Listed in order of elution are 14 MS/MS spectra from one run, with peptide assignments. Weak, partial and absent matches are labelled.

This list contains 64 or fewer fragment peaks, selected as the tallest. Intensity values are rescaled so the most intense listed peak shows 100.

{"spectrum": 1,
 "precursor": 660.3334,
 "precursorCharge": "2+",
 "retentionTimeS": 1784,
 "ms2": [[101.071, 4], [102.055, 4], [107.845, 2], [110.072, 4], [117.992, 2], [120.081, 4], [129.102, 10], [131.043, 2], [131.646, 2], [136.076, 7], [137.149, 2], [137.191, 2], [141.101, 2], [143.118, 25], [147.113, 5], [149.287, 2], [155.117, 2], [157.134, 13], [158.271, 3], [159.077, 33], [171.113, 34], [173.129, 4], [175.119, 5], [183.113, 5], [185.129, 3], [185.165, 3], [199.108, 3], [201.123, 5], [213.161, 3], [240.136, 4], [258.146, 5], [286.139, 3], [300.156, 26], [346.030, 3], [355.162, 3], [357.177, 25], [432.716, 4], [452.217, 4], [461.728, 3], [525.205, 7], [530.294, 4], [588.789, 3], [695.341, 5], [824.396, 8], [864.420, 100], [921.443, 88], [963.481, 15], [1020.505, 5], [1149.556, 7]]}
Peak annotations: 175.12 = y1, 864.42 = y7, 432.72 = y7 2+, 1149.56 = y9, 171.11 = b2, 357.18 = b3, 143.12 = a2, 258.15 = internal VE[Carbamidomethyl]-CO, 286.14 = internal VE[Carbamidomethyl], 355.16 = internal PEQ, 101.07 = Imm-Q, 102.06 = Imm-E, 136.08 = Imm-Y
Call: AVE[Carbamidomethyl]VPEQTAYR
Probability correct: 0.40
Other candidates: AVEVPE[Carbamidomethyl]QTAYR - 0.15
Same sequence; the site is what is uncertain.

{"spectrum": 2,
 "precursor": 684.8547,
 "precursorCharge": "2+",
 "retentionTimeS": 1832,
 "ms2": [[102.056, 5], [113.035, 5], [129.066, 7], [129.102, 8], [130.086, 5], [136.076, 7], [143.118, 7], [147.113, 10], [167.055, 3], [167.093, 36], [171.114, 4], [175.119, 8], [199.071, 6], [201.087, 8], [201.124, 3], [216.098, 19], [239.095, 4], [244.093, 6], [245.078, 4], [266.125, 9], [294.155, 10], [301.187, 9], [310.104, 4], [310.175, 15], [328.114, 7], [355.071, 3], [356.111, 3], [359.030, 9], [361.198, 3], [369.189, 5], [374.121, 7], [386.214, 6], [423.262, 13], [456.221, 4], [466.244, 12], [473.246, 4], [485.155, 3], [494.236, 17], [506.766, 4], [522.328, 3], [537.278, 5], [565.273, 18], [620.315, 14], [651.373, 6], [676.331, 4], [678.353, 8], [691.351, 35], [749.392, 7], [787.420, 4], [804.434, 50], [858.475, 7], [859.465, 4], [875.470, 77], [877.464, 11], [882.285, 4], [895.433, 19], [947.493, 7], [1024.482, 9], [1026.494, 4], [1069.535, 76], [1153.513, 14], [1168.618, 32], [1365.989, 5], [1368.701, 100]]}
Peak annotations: 175.12 = y1, 386.21 = y3, 473.25 = y4, 620.32 = y5, 691.35 = y6, 804.43 = y7, 875.47 = y8, 1168.62 = y10, 201.09 = b2, 494.24 = b4, 565.27 = b5, 678.35 = b6, 749.39 = b7, 369.19 = y3-NH3, 456.22 = y4-NH3, 466.24 = a4, 537.28 = a5, 1368.70 = parent, 266.13 = internal H[Carbamidomethyl]A, 294.16 = internal VH[Carbamidomethyl], 102.06 = Imm-E
Call: AEVH[Carbamidomethyl]ALAFSPNR
Probability correct: 0.75

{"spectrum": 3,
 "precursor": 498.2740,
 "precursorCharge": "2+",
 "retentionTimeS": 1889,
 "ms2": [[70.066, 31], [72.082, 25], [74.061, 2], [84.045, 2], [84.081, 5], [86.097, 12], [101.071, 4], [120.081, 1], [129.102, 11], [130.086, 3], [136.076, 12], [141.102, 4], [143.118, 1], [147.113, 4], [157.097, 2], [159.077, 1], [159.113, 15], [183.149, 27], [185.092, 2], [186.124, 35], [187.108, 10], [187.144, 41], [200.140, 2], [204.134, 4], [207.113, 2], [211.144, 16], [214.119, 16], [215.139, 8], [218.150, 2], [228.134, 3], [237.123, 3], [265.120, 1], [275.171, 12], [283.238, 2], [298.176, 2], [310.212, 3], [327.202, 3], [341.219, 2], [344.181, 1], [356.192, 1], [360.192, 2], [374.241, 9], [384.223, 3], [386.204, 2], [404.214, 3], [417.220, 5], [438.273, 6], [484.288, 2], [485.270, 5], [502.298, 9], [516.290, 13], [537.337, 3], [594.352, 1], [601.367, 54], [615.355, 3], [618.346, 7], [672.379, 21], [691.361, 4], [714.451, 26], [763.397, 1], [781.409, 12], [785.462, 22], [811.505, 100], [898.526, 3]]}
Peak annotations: 147.11 = y1, 218.15 = y2, 404.21 = y3, 618.35 = y5, 781.41 = y6, 215.14 = b2, 129.10 = y1-H2O, 130.09 = y1-NH3, 200.14 = y2-H2O, 386.20 = y3-H2O, 763.40 = y6-H2O, 360.19 = b3-H2O, 74.06 = a1, 187.14 = a2, 84.08 = Imm-K-NH3, 86.10 = Imm-L/I, 136.08 = Imm-Y
Call: TLYTLE[Carbamidomethyl]AK
Probability correct: 0.70

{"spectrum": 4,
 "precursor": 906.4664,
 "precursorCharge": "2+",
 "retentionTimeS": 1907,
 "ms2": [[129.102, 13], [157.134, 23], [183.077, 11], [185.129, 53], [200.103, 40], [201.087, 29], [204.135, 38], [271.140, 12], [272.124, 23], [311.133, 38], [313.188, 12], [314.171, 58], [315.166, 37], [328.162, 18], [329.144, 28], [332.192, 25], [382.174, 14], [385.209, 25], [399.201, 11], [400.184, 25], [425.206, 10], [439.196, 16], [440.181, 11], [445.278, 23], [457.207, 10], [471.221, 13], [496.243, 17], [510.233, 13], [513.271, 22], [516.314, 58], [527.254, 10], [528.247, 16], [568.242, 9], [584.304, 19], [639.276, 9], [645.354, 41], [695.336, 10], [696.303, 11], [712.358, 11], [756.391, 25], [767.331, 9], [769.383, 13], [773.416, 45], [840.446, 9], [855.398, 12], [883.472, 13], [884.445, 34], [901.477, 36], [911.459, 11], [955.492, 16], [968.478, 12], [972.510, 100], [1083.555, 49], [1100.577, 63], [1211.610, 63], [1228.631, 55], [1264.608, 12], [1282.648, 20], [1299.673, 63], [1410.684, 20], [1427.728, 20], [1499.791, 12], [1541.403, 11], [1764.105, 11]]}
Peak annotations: none made
Call: unidentified

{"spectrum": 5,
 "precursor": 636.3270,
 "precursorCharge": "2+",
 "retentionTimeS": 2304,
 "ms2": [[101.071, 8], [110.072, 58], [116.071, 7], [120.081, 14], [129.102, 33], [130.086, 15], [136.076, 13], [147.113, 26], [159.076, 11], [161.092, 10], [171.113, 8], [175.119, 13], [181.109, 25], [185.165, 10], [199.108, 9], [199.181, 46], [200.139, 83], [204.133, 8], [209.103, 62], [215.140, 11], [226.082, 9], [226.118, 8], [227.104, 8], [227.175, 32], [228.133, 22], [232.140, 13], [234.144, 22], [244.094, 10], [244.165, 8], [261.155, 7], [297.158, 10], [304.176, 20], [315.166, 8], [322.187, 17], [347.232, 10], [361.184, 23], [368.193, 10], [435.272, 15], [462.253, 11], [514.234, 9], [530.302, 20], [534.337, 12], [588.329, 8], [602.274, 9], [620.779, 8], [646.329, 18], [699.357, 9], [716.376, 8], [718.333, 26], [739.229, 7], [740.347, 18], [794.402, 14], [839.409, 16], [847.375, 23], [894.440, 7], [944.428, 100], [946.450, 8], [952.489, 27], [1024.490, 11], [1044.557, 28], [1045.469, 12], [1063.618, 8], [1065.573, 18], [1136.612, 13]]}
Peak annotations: 175.12 = y1, 361.18 = y2, 718.33 = y5, 847.38 = y6, 944.43 = y7, 1045.47 = y8, 227.18 = b2, 514.23 = y8-H2O 2+, 199.18 = a2
Call: ILTPEEIDE[Carbamidomethyl]R
Probability correct: 0.70

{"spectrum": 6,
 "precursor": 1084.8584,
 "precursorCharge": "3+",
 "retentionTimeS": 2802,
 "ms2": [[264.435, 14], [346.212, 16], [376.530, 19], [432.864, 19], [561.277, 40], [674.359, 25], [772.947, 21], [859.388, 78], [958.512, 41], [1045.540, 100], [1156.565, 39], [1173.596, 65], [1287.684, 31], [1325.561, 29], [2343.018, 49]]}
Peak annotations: 561.28 = y5, 674.36 = y6, 958.51 = y9, 1045.54 = y10, 1173.60 = y11, 1156.57 = y11-NH3
Call: LKFNESINSSNNNNNSSTLQSGNLINNASR via the M+1 peak
Probability correct: 0.45

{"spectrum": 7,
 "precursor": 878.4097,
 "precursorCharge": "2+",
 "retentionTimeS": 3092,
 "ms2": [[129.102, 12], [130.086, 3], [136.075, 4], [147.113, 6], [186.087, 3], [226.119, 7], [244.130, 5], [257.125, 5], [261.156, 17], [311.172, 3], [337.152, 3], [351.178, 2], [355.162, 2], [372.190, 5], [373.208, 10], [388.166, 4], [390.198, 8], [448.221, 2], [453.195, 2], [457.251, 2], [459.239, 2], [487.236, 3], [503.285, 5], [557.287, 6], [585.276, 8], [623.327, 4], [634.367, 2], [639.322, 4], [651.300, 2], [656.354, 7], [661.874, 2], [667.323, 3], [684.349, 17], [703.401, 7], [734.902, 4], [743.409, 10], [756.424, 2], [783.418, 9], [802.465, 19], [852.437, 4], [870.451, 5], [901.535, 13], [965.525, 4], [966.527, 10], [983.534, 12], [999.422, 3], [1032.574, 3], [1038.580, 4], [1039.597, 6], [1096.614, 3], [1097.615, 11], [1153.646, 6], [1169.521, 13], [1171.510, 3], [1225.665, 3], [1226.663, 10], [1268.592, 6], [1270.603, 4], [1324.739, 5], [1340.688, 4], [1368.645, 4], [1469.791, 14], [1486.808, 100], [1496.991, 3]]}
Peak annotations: 147.11 = y1, 373.21 = y3, 651.30 = y5, 999.42 = y8, 1169.52 = y10, 1268.59 = y11, 186.09 = b3, 257.13 = b4, 388.17 = b5, 487.24 = b6, 129.10 = y1-H2O, 130.09 = y1-NH3, 459.24 = a6, 136.08 = Imm-Y
Call: GAGAMVVGIC[Carbamidomethyl]STYDPEK via the M+1 peak
Probability correct: 0.90
Modifications: carbamidomethylation on C10

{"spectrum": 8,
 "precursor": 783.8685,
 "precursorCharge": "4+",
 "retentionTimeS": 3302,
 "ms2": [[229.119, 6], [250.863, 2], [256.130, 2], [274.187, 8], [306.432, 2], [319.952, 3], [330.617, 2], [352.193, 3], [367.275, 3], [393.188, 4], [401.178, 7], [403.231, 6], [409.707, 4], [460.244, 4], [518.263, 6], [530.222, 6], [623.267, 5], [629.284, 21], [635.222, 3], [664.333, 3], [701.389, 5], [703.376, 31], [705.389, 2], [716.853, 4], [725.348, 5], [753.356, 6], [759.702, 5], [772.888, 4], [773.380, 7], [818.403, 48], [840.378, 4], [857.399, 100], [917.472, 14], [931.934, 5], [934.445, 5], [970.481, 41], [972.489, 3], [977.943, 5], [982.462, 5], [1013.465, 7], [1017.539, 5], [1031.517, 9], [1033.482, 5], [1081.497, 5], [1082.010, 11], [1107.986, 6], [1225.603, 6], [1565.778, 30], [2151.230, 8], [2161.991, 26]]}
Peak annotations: 274.19 = y2, 403.23 = y3, 518.26 = y4, 703.38 = y6, 352.19 = y6 2+, 818.40 = y7, 409.71 = y7 2+, 917.47 = y8, 1031.52 = y9, 2161.99 = y19, 1081.50 = y19 2+, 401.18 = b3, 530.22 = b4, 629.28 = b5, 857.40 = b7, 970.48 = b8, 1225.60 = b11, 725.35 = b13 2+, 1107.99 = b19 2+, 840.38 = b7-NH3, 772.89 = b14-H2O 2+, 773.38 = b14-NH3 2+, 229.12 = internal EV, 256.13 = internal PTG, 393.19 = internal PTGH
Call: REDEVLDIPTGHSLAC[Carbamidomethyl]C[Carbamidomethyl]FNVDGKDEVR via the M+1 peak
Probability correct: 0.99
Modifications: carbamidomethylation on C16 and carbamidomethylation on C17

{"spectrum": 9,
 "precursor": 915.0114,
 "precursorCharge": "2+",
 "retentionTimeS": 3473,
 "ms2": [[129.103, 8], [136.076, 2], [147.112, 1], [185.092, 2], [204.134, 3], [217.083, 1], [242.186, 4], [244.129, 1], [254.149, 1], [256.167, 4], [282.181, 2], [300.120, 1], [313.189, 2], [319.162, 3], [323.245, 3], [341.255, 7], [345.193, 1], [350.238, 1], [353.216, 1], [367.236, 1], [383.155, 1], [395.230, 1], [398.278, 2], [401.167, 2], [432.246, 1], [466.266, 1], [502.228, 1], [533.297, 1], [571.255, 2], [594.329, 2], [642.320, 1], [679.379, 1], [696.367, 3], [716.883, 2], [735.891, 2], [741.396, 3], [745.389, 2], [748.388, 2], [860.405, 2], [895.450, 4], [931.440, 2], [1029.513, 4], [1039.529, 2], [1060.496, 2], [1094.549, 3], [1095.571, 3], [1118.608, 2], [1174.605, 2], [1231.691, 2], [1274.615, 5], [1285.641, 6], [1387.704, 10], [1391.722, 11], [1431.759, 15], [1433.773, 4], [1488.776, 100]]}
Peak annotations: 147.11 = y1, 319.16 = y2, 432.25 = y3, 533.30 = y4, 748.39 = y6, 895.45 = y7, 1094.55 = y9, 1391.72 = y12, 696.37 = y12 2+, 1488.78 = y13, 242.19 = b2, 341.26 = b3, 129.10 = y1-H2O, 735.89 = y13-H2O 2+, 323.25 = b3-H2O, 185.09 = internal PS, 313.19 = internal IAQ, 395.23 = internal PPSI, 466.27 = internal PPSIA, 594.33 = internal PPSIAQ
Call: LKVPPSIAQFSQTLD[Carbamidomethyl]K
Probability correct: 0.75

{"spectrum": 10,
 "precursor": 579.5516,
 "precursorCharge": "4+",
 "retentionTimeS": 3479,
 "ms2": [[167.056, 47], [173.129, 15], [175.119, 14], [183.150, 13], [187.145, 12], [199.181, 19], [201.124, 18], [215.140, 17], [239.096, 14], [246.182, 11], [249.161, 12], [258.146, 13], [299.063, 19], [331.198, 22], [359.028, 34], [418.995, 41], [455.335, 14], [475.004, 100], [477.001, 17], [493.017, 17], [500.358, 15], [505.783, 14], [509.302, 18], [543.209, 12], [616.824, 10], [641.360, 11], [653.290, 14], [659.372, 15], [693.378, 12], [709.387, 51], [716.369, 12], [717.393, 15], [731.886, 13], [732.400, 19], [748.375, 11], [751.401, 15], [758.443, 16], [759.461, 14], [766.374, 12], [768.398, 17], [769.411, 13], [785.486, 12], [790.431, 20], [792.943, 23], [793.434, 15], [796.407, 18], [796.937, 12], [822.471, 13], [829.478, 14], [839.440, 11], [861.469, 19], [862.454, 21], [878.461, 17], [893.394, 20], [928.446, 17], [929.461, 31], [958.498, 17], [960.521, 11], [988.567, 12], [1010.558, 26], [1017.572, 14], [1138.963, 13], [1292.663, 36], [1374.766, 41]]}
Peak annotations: 331.20 = y3, 709.39 = y6, 822.47 = y7, 1010.56 = y9, 505.78 = y9 2+, 928.45 = b16 2+, 716.37 = b6-H2O, 958.50 = b8-NH3
Call: FKSLEEQLEEASTISYKPSK via the M+1 peak
Probability correct: 0.70

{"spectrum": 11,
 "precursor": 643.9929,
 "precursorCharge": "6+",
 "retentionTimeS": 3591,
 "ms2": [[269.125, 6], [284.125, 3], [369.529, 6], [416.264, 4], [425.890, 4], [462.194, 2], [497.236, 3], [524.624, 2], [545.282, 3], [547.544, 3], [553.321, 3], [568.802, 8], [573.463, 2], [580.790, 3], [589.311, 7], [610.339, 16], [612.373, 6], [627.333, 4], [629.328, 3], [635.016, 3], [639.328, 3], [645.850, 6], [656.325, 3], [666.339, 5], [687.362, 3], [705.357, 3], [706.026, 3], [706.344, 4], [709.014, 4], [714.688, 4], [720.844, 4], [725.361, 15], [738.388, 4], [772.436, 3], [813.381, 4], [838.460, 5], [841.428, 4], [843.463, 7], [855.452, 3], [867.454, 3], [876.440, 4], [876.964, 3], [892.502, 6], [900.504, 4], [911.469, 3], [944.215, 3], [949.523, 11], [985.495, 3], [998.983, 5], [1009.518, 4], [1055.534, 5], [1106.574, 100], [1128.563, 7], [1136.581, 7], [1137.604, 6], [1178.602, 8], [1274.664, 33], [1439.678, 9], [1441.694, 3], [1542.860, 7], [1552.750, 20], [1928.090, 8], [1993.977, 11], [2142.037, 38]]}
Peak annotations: 416.26 = y3, 553.32 = y4, 610.34 = y5, 725.36 = y6, 838.46 = y7, 1009.52 = y9, 1106.57 = y10, 369.53 = y10 3+, 589.31 = y11 2+, 1274.66 = y12, 1439.68 = b13, 1552.75 = b14, 876.44 = b16 2+, 1128.56 = b20 2+, 545.28 = y10-NH3 2+, 580.79 = y11-NH3 2+, 629.33 = y12-NH3 2+, 867.45 = b16-H2O 2+, 269.13 = internal PGN, 497.24 = internal PGNID
Call: TLAHDKPTTSEEEIKAN[Deamidated]EFIESLPAPGNIDGHQIR
Probability correct: 0.80
Other candidates: TLAHDKPTTSEEEIKANEFIESLPAPGNIDGHQIR via the M+1 peak - 0.10
A deamidated peptide is hard to tell from a heavier isotope of the unmodified one.

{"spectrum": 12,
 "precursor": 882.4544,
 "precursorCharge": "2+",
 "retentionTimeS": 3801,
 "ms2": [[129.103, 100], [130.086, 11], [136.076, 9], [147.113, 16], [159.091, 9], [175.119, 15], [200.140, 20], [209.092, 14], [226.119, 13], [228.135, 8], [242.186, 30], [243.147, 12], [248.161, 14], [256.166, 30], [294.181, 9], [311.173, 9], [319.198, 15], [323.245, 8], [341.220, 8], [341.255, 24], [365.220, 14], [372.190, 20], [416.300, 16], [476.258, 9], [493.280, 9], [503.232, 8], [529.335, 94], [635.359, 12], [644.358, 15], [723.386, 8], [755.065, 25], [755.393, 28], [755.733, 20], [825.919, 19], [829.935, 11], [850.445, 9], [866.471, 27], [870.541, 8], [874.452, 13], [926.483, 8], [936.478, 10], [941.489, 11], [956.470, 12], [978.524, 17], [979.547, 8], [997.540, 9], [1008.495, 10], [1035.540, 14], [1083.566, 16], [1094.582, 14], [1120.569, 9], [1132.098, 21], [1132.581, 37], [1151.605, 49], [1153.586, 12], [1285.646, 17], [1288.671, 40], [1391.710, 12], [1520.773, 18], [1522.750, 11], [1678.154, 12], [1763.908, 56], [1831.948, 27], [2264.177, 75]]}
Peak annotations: 147.11 = y1, 248.16 = y2, 319.20 = y3, 529.34 = y5, 644.36 = y6, 870.54 = y8, 1391.71 = y12, 1520.77 = y13, 243.15 = b2, 372.19 = b3, 503.23 = b4, 129.10 = y1-H2O, 130.09 = y1-NH3, 226.12 = b2-NH3
Call: NKEMFDQLIDPLATK via the M+1 peak
Probability correct: 0.99
Modifications: none

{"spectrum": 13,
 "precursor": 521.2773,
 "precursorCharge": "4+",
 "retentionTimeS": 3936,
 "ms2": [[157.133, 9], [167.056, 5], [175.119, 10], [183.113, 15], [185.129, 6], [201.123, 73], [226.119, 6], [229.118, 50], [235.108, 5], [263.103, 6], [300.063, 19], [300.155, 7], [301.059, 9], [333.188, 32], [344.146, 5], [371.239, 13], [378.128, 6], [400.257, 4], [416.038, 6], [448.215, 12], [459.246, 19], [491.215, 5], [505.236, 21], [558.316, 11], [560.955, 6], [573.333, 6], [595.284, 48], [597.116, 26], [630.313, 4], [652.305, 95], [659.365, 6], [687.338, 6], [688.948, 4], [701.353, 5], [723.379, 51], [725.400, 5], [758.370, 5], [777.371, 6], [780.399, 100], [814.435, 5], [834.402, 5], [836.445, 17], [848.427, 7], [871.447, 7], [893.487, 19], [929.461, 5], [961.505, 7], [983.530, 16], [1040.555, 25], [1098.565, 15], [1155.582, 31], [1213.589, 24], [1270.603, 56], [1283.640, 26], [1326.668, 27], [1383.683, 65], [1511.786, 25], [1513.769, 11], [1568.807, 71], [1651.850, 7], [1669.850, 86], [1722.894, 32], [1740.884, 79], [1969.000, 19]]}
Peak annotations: 175.12 = y1, 333.19 = y3, 505.24 = y4, 652.31 = y5, 780.40 = y6, 893.49 = y7, 1040.56 = y8, 1155.58 = y9, 1270.60 = y10, 1383.68 = y11, 1511.79 = y12, 1568.81 = y13, 1669.85 = y14, 1740.88 = y15, 1969.00 = y17, 229.12 = b2, 1651.85 = y14-H2O, 1722.89 = y15-H2O, 201.12 = a2, 157.13 = internal LA-CO, 185.13 = internal LA, 235.11 = internal DF-CO, 263.10 = internal DF, 300.16 = internal DLA, 344.15 = internal IDD, 378.13 = internal DDF, 400.26 = internal TGKI, 491.22 = internal IDDF
Call: IDLATGKIDDFIKFD[Carbamidomethyl]TGR
Probability correct: 0.55
Other candidates: IDLATGKIDDFIK[Carbamidomethyl]FDTGR - 0.10
Same sequence; the site is what is uncertain.

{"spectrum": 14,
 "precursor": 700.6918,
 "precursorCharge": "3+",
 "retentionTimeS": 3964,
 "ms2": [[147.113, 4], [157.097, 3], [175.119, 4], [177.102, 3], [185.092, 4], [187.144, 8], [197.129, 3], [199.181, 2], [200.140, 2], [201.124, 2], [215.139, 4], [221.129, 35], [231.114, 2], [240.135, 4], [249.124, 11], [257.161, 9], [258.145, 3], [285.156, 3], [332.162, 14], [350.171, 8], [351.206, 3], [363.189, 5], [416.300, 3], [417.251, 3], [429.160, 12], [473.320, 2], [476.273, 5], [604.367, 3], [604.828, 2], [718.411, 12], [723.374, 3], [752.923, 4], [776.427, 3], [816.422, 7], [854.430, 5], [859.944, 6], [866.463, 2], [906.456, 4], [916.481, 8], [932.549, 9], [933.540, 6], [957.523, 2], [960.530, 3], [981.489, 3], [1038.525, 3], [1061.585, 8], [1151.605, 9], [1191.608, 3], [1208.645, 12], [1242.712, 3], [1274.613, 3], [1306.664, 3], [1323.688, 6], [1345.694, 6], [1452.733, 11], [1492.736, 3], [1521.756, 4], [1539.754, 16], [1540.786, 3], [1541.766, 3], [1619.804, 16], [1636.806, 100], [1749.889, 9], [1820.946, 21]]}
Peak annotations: 147.11 = y1, 363.19 = y3, 476.27 = y4, 604.37 = y5, 718.41 = y6, 932.55 = y8, 1061.59 = y9, 1208.65 = y10, 604.83 = y10 2+, 1323.69 = y11, 1452.73 = y12, 1539.75 = y13, 1636.81 = y14, 1749.89 = y15, 249.12 = b2, 350.17 = b3, 258.15 = y2-H2O, 1306.66 = y11-NH3, 1521.76 = y13-H2O, 231.11 = b2-H2O, 332.16 = b3-H2O, 859.94 = b15-H2O 2+, 221.13 = a2, 157.10 = internal PS-CO, 185.09 = internal PS, 187.14 = internal TL-CO, 197.13 = internal TL-H2O, 201.12 = internal LS, 215.14 = internal TL, 429.16 = internal PSED
Call: TFTLPSEDFETLNKLSEK via the M+1 peak
Probability correct: 0.99
Modifications: none

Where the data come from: The sample derives from Candida albicans. The sample: strain: T0; genotype: wild type; material: cells; medium: YPD; time: exponential phase (OD 1.0-1.5). Protein cleavage by trypsin. Recorded on Q Exactive.